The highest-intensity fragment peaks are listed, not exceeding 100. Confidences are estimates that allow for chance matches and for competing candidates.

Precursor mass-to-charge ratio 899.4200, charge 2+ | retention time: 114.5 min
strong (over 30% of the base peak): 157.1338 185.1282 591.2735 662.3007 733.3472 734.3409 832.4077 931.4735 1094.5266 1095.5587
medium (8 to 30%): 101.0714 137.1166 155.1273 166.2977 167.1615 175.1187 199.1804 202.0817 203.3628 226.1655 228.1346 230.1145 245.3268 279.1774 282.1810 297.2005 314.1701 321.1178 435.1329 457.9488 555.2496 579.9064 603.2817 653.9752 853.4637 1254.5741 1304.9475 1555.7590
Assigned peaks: 175.1187 is y1 +R | 591.2735 is y5 | 662.3007 is y6 +A | 733.3472 is y7 +A | 832.4077 is y8 +V | 931.4735 is y9 +V | 1094.5266 is y10 +Y | 1254.5741 is y11 +C(+57.02) | 185.1282 is b2 +AI | 314.1701 is b3 +E | 157.1338 is a2 | 230.1145 is internal-TQ | 101.0714 is Imm-Q
Peptide call: AIETQC(+57.02)YVVAAAQC(+57.02)GR picked at isotope +1
Probability correct: 75%
Alternatives: AIETQ(+0.98)C(+57.02)YVVAAAQC(+57.02)GR (15%)
Deamidation and a 13C precursor both add about 1 Da.
Source protein: Deaminated glutathione amidase (NIT1, Q86X76)
Location: 246-261
Species: Homo sapiens
Observed mass: 1796.825 Da (M+1 peak)

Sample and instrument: Organism(s): Homo sapiens. Protein cleavage by trypsin. Tandem mass spectra were obtained by HCD.